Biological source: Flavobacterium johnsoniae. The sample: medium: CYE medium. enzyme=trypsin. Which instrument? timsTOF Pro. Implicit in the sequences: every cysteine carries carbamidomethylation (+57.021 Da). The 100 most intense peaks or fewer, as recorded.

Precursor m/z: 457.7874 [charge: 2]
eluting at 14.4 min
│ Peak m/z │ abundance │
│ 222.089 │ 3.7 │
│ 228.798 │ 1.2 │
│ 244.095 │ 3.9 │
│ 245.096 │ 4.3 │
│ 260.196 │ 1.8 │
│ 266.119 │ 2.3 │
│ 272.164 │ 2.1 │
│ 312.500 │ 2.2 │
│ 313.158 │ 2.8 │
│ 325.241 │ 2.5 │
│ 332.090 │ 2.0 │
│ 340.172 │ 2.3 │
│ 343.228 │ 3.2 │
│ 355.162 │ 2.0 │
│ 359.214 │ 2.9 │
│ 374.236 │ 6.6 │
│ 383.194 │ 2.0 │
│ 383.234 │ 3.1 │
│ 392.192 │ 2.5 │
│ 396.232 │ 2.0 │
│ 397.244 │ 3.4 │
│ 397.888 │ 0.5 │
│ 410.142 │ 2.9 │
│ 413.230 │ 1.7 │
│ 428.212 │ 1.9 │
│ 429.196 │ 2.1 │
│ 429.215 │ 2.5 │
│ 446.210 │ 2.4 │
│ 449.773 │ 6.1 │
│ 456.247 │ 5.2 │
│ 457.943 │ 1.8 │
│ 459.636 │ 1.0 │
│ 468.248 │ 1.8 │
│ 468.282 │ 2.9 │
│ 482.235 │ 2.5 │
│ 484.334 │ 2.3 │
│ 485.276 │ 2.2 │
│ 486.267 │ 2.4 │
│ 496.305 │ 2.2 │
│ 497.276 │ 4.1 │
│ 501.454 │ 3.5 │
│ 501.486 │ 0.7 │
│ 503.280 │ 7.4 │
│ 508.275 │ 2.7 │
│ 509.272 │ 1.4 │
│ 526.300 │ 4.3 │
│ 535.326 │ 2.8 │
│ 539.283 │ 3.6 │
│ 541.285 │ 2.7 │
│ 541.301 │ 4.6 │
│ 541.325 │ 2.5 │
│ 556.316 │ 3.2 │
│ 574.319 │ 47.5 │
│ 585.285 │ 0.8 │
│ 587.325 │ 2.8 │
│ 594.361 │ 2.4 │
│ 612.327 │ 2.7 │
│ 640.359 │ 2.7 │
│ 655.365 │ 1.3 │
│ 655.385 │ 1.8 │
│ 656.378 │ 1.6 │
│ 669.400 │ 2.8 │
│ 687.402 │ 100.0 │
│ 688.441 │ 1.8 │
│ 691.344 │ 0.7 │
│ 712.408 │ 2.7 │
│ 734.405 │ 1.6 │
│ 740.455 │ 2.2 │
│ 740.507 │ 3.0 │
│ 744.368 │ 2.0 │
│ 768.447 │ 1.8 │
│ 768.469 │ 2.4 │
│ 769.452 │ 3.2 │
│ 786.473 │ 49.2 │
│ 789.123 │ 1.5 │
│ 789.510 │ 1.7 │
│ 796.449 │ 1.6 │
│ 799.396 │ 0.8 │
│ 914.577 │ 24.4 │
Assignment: KVLAENLK
Match confidence: high, 99%
Alternative assignments: none
PTMs: none; Matched intensity: 56%; Organism: Flavobacterium johnsoniae; Precursor neutral mass: 913.560 Da; Order taken from the database: none
Fragment matches:
m/z 687.40: y6
m/z 786.47: y7
m/z 574.32: y5
m/z 503.28: y4
m/z 374.24: y3
m/z 556.32: y5-H2O
m/z 769.45: y7-NH3
m/z 669.40: y6-H2O
m/z 541.33: b5
m/z 768.47: b7
m/z 485.28: y4-H2O
m/z 428.21: int(LAEN)
m/z 655.39: b6
m/z 260.20: y2